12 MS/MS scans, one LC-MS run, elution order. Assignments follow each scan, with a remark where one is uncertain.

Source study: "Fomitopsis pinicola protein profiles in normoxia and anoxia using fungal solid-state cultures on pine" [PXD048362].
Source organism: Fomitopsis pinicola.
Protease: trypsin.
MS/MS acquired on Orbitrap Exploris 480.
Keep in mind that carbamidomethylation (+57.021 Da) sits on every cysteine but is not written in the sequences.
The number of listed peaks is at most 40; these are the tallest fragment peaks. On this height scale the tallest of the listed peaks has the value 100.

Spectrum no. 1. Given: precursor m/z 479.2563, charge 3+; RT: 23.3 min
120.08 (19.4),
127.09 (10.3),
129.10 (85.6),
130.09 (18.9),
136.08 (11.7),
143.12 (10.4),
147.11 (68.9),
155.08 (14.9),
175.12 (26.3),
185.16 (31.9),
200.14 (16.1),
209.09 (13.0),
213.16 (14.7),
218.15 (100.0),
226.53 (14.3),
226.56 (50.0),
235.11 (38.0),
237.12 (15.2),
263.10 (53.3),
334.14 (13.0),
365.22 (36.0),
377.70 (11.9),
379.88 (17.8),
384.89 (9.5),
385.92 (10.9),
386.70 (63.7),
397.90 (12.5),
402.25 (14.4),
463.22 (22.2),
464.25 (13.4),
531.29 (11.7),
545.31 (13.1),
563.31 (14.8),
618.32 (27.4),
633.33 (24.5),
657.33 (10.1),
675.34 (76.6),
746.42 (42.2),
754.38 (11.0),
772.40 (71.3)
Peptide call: SKFTVTPGSEQVR, confident
Mods: none
Explained intensity: 34%
Labelled peaks: 675.34 (y6) | 772.40 (y7) | 386.70 (y7^2+) | 618.32 (y5) | 175.12 (y1) | 120.08 (F immonium) | 563.31 (b5) | 402.25 (y3) | 464.25 (b4) | 545.31 (b5-H2O) | 377.70 (y7-H2O^2+) | 531.29 (y4) | 754.38 (y7-H2O) | 657.33 (y6-H2O)

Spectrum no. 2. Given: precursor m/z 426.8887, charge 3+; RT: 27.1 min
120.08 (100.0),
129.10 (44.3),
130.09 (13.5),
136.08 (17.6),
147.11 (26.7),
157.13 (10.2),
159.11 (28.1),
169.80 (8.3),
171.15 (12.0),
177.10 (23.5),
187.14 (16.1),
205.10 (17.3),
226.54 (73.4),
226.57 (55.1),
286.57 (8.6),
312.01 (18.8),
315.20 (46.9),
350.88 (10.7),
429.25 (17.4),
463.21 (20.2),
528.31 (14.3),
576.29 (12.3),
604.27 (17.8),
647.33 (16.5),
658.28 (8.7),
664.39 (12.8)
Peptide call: KMGATDFVNPAK, probable
Mods: none
Explained intensity: 43%
Labelled peaks: 120.08 (F immonium) | 315.20 (y3) | 129.10 (y1-H2O) | 147.11 (y1) | 604.27 (b6) | 429.25 (y4) | 528.31 (y5) | 130.09 (y1-NH3)

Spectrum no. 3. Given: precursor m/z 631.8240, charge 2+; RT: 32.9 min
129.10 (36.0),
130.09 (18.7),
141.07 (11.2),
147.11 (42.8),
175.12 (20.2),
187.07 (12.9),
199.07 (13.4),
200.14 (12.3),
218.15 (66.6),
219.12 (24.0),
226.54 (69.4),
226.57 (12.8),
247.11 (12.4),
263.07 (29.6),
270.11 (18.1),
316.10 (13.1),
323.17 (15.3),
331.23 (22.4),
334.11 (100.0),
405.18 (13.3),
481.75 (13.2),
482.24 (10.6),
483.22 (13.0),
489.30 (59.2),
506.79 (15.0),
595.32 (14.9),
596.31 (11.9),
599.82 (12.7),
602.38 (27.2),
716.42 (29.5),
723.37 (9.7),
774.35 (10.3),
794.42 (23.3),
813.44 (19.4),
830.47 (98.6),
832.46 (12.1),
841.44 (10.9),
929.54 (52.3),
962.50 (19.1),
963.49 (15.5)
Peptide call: ADM(+15.99)VNNLGTIAK, confident
Mods: oxidation on M3
Explained intensity: 70%
Labelled peaks: 334.11 (b3) | 830.47 (y8) | 218.15 (y2) | 489.30 (y5) | 929.54 (y9) | 147.11 (y1) | 129.10 (y1-H2O) | 263.07 (int DM(+15.99)) | 716.42 (y7) | 602.38 (y6) | 219.12 (int M(+15.99)V-CO) | 331.23 (y3) | 813.44 (y8-NH3) | 130.09 (y1-NH3) | 270.11 (b3-CH4SO) | 316.10 (b3-H2O) | 483.22 (b5-CH4SO) | 187.07 (b2) | 247.11 (int M(+15.99)V) | 200.14 (y2-H2O) | 596.31 (y11^2+) | 774.35 (b7)

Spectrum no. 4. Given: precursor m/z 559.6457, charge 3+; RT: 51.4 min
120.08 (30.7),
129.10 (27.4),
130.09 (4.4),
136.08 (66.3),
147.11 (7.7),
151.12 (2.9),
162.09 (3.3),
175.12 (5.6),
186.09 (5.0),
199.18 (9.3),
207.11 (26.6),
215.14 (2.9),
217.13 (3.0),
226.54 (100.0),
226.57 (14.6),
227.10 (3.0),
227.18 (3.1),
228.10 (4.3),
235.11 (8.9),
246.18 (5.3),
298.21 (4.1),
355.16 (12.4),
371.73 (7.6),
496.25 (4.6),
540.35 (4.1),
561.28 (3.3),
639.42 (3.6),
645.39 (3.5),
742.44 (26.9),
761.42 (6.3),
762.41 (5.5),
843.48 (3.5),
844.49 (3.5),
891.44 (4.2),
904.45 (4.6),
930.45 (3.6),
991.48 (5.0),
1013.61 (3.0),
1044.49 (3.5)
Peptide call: KAIVQVFEGTSGVDVK, probable
Mods: none
Explained intensity: 21%
Labelled peaks: 120.08 (F immonium) | 129.10 (y1-H2O) | 147.11 (y1) | 762.41 (y8) | 246.18 (y2) | 130.09 (y1-NH3) | 891.44 (y9) | 540.35 (b5) | 639.42 (b6)

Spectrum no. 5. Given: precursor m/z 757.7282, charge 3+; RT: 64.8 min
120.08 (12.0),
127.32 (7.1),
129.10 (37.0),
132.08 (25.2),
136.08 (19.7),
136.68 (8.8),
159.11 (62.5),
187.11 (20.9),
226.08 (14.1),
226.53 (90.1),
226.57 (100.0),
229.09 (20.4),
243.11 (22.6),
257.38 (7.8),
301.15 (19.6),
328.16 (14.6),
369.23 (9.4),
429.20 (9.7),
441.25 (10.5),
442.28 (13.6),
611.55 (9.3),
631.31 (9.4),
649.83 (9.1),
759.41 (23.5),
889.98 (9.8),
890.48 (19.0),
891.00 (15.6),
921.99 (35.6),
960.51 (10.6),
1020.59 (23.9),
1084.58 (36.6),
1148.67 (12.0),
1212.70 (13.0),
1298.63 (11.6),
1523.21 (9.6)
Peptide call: SVNQPMMTGIKPIDAM(+15.99)VPIGR, probable
Mods: oxidation on M16
Explained intensity: 39%
Labelled peaks: 159.11 (a2) | 1084.58 (y10) | 921.99 (y17^2+) | 1020.59 (y10-CH4SO) | 759.41 (y7) | 187.11 (b2) | 301.15 (b3) | 890.48 (y17-CH4SO^2+ isotope) | 442.28 (y4) | 1212.70 (y11) | 1148.67 (y11-CH4SO) | 889.98 (y17-CH4SO^2+) | 429.20 (b4)

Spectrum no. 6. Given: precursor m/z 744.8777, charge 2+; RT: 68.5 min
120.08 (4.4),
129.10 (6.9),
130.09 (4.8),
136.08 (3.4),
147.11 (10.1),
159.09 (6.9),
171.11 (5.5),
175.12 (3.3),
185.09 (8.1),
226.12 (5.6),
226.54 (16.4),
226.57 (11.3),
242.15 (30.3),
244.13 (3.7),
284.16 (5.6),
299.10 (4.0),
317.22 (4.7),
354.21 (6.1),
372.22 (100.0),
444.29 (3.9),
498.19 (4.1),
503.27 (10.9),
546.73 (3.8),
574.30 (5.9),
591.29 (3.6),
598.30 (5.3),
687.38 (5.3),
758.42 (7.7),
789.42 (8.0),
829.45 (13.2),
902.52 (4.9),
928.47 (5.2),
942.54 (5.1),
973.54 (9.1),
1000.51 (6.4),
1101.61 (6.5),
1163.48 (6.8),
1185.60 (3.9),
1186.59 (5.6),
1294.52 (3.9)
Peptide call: DGSGAGAALCALQAVK, probable
Mods: only the fixed ones
Explained intensity: 17%
Labelled peaks: 147.11 (y1) | 973.54 (y9) | 789.42 (y7) | 129.10 (y1-H2O) | 1101.61 (y11) | 902.52 (y8) | 130.09 (y1-NH3) | 317.22 (y3) | 498.19 (b7-H2O) | 299.10 (b4-H2O)

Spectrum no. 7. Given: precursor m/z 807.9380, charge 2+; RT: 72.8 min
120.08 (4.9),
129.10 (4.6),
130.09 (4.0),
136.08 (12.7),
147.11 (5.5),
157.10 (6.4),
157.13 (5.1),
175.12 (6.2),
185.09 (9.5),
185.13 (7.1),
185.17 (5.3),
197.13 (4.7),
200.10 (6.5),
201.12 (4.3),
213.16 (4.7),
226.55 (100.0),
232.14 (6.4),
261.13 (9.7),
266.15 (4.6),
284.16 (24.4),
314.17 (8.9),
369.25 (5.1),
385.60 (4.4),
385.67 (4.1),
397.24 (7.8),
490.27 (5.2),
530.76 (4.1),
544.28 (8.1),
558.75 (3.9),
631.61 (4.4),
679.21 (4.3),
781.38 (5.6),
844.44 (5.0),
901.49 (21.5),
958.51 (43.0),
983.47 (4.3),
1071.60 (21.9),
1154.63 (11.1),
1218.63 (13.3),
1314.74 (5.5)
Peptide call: SPVIM(+15.99)IGPGTGVAPFR, confident
Mods: oxidation on M5
Explained intensity: 51%
Labelled peaks: 958.51 (y10) | 284.16 (b3) | 1071.60 (y11) | 901.49 (y9) | 1218.63 (y12) | 1154.63 (y12-CH4SO) | 261.13 (int IM(+15.99)) | 185.09 (b2) | 544.28 (b5) | 397.24 (b4) | 157.10 (a2) | 175.12 (y1) | 185.17 (int VI-CO) | 490.27 (y4) | 369.25 (a4) | 120.08 (F immonium) | 213.16 (int VI) | 197.13 (int PV) | 266.15 (b3-H2O)

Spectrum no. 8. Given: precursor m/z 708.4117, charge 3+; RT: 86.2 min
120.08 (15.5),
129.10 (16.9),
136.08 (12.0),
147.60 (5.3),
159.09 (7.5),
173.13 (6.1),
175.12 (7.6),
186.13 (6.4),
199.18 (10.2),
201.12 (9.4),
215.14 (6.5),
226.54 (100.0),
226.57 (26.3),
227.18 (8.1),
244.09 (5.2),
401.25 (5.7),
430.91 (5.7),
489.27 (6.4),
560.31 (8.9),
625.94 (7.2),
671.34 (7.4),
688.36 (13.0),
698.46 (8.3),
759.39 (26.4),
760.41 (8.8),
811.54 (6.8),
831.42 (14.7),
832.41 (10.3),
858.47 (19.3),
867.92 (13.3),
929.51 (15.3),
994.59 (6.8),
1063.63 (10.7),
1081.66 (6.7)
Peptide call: GKLGANAILGVSIAVAQAAAAEK, probable
Mods: none
Explained intensity: 32%
Labelled peaks: 759.39 (y8) | 858.47 (y9) | 129.10 (y1-H2O) | 929.51 (y10) | 688.36 (y7) | 1063.63 (b12-H2O) | 560.31 (y6) | 671.34 (y7-NH3) | 994.59 (b11) | 1081.66 (b12) | 489.27 (y5) | 186.13 (b2)

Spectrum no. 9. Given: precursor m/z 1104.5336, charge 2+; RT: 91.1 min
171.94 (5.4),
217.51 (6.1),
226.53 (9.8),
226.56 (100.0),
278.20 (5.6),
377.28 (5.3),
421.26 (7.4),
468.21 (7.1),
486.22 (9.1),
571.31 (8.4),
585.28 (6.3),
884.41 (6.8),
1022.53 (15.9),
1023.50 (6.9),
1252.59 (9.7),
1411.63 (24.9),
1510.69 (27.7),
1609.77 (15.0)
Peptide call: EGIDALVVCGGDGSLTGADVFR, probable
Mods: only the fixed ones
Explained intensity: 39%
Labelled peaks: 1510.69 (y15) | 1411.63 (y14) | 1022.53 (y10) | 1609.77 (y16) | 486.22 (b5) | 421.26 (y3) | 468.21 (b5-H2O)

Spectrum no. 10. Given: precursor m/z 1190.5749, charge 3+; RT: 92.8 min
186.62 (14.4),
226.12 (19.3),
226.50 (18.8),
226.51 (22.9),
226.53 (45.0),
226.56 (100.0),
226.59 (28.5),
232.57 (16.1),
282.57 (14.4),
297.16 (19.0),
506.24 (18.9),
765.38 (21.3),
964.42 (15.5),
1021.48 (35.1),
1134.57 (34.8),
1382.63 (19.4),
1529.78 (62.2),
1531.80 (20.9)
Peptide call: AISDLGFEHPSEVQQECIPQAVLGMDVLCQAK, possible
Labelled peaks: 1529.78 (y14) | 1021.48 (y9) | 1134.57 (y10) | 765.38 (y14^2+) | 297.16 (int PQA) | 506.24 (y4) | 964.42 (b17^2+)

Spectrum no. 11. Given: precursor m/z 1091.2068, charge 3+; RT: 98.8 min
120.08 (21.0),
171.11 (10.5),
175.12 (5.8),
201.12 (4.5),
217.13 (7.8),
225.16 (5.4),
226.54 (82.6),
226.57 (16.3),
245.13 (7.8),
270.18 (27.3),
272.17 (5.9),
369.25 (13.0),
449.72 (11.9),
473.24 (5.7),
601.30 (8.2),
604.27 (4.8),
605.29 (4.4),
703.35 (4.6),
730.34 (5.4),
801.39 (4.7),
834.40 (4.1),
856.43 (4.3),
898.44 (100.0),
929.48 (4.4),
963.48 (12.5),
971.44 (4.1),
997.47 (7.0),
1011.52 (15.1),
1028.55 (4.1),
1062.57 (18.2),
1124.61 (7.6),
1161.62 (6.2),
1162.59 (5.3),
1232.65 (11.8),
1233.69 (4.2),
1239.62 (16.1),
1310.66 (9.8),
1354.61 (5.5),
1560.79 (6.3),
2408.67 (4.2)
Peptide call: NALLHGDIEVVAVNDPFIDLEYMVYM(+15.99)FK, probable
Mods: oxidation on M26
Explained intensity: 30%
Labelled peaks: 270.18 (int VVA) | 120.08 (F immonium) | 1062.57 (b10) | 369.25 (int VVAV) | 963.48 (b9) | 1232.65 (b12) | 997.47 (y7) | 1560.79 (b15) | 1161.62 (b11) | 473.24 (b9-H2O^2+) | 1354.61 (y10) | 604.27 (y4) | 703.35 (y5) | 856.43 (y13^2+) | 834.40 (y6)

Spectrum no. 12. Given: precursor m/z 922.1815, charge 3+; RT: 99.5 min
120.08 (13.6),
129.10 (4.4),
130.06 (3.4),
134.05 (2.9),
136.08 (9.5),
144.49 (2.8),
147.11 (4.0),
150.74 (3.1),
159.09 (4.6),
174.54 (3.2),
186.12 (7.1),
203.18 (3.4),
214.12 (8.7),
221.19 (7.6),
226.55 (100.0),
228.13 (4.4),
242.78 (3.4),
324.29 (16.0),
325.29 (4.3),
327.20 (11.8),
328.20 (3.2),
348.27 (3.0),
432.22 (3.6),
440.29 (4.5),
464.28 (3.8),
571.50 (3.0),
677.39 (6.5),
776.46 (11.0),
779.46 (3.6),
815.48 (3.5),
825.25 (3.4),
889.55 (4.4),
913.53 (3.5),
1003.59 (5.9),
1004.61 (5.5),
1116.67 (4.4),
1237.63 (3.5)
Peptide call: NVLIFDLGGGTFDVSLLNIVGGVFAVK, probable
Mods: none
Explained intensity: 32%
Labelled peaks: 120.08 (F immonium) | 327.20 (b3) | 776.46 (y8) | 214.12 (b2) | 186.12 (a2) | 677.39 (y7) | 1003.59 (y10) | 440.29 (b4) | 228.13 (int LGG) | 889.55 (y9) | 1116.67 (y11) | 129.10 (y1-H2O) | 147.11 (y1) | 464.28 (y4)